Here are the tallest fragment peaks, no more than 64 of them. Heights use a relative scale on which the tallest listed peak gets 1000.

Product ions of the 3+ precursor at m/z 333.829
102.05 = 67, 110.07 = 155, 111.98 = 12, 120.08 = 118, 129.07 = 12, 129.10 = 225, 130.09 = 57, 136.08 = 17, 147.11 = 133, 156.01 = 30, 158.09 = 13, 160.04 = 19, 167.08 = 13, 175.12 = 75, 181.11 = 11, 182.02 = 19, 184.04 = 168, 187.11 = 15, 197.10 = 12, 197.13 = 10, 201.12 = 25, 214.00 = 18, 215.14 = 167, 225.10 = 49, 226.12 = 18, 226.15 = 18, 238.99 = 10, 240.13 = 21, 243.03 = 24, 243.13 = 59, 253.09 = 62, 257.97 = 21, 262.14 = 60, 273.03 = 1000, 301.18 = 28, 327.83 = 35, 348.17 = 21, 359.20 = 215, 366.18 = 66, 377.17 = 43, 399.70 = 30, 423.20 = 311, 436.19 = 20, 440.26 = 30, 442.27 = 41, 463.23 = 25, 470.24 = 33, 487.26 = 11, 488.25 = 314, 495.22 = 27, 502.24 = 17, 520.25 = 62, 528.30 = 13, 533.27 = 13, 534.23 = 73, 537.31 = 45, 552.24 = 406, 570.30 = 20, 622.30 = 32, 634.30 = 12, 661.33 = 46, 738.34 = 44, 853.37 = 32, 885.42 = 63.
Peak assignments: 147.11 is y1+ | 262.14 is y2+ | 377.17 is y3+ | 634.30 is y5+ | 253.09 is b2+ | 366.18 is b3+ | 495.22 is b4+ | 738.34 is b6+ | 853.37 is b7+ | 129.10 is y1-H2O+ | 130.09 is y1-NH3+ | 423.20 is y7-NH3++ | 348.17 is b3-H2O+ | 225.10 is a2+ | 327.83 is precursor-H2O+++ | 102.05 is Imm-E | 110.07 is Imm-H
Call: HDIEKDDK
Estimated confidence: secure, 99%
Mods: none
Calculated monoisotopic mass: 998.4669 Da
Intensity explained: 29%
Cleavages seen: 6 of 7
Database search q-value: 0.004
Precursor neutral mass: 998.465 Da
Order not shown by the fragments: H1-D2

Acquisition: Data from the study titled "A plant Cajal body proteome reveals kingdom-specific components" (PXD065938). The sample comes from Nicotiana benthamiana. Conditions of this sample: material: leaf nuclear fractions and isolated Cajal bodies; extract: fluorescence-activated sorted nuclei and particles, crosslink reversed; method: label-free, Orbitrap Exploris 480, top20 HCD; pooled peak list. Protein digestion was performed with trypsin. These are deconvoluted peaks, so an ion of higher charge, the precursor included, can appear at its 1+ m/z.